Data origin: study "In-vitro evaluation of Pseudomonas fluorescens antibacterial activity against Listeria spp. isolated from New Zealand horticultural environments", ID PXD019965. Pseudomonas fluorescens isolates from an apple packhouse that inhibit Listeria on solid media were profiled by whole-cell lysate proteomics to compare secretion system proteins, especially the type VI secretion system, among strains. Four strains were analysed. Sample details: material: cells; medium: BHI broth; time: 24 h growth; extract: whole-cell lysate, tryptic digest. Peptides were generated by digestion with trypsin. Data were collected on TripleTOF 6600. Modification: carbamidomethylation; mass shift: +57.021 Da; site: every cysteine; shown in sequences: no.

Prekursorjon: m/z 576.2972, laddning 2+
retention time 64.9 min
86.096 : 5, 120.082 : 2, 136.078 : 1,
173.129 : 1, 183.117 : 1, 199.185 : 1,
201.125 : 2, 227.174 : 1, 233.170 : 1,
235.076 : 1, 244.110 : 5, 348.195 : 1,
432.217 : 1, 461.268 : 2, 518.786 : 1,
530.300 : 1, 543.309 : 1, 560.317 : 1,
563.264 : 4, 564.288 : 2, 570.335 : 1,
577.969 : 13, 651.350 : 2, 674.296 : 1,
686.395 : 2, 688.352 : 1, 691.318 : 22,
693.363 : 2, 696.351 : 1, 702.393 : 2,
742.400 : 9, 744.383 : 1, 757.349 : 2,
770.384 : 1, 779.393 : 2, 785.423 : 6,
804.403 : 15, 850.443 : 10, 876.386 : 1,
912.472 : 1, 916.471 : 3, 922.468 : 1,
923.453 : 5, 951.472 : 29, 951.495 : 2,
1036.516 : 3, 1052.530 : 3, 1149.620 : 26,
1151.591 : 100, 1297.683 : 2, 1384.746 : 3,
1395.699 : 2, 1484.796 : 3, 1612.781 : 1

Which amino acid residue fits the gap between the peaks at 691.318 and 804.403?
The gap amounts to 113.085; the matching residue is leucine or isoleucine (L/I) at residue mass 113.084.

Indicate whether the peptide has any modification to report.
Nope.

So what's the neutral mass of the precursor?
M = (m/z − 1.00728) × 2 = 1150.580 Da.

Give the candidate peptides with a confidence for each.
VTFIQDCLR
Confidence: very strong, 99%
Close rivals: none

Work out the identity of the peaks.
mz,ion
563.264,y(4)
691.318,y(5)
804.403,y(6)
951.472,y(7)
1052.530,y(8)
201.125,b(2)
348.195,b(3)
461.268,b(4)
674.296,y(5)-NH3
173.129,a(2)
1151.591,prec
86.096,imm. L/I
120.082,imm. F